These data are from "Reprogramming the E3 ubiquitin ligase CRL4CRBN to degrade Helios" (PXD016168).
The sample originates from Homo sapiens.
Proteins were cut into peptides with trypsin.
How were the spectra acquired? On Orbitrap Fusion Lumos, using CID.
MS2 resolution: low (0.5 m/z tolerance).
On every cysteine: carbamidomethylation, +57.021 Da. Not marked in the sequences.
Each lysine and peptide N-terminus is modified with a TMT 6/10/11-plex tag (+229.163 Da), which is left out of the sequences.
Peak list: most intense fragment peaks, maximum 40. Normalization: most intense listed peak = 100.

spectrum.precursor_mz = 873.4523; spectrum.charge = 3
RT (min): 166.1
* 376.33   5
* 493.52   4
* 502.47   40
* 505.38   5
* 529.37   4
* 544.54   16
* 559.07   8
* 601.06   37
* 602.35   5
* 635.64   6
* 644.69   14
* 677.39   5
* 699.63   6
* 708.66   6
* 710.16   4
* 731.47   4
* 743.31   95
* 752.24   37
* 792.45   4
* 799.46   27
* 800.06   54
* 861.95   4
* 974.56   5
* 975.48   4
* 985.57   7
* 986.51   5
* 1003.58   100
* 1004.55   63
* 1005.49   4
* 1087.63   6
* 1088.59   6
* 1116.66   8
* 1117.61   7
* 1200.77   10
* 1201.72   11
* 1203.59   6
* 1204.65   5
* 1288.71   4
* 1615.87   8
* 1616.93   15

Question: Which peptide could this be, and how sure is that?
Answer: EGIAMDQLLSQSLPNDGDEK 99%

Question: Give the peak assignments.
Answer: 376.33 y1; 502.47 y7²⁺; 505.38 y2; 529.37 b3; 544.54 b8²⁺; 559.07 y8²⁺; 601.06 b9²⁺; 635.64 b10-H2O²⁺; 644.69 b10²⁺; 677.39 y4; 699.63 b11-H2O²⁺; 708.66 b11²⁺; 710.16 y11²⁺; 731.47 b5; 743.31 b12-H2O²⁺; 752.24 b12²⁺; 792.45 y5; 799.46 b13-H2O²⁺; 974.56 b7; 985.57 y7-H2O; 1003.58 y7; 1004.55 y7+i; 1087.63 b8; 1116.66 y8; 1117.61 y8+i; 1200.77 b9; 1203.59 y9; 1204.65 y9+i; 1615.87 b13